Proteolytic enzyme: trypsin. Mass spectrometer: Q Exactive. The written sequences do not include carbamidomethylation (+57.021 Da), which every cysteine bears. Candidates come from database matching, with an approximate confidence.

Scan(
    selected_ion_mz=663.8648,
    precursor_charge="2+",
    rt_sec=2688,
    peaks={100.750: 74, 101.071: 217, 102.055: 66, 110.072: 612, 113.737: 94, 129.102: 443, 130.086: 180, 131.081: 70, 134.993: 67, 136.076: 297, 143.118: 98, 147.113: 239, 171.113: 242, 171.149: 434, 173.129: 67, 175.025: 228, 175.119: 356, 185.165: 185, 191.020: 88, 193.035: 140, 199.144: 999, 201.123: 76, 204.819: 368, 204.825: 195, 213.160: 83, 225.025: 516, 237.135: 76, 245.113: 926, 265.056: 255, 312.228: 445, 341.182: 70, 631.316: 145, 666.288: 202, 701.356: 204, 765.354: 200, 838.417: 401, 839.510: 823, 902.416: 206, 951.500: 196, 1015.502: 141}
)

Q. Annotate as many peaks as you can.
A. y1 175.119 | y5 666.288 | y6 765.354 | y7 902.416 | y8 1015.502 | b2 199.144 | b3 312.228 | y6-CH4SO 701.356 | y7-CH4SO 838.417 | y8-CH4SO 951.500 | a2 171.149 | imm E 102.055 | imm H 110.072

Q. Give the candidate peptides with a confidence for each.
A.
#1 VVIIHVNEM(+15.99)TR (confidence 99%)

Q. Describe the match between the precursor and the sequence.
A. The m/z should be 663.8636 in theory, so the error is +1.9 ppm.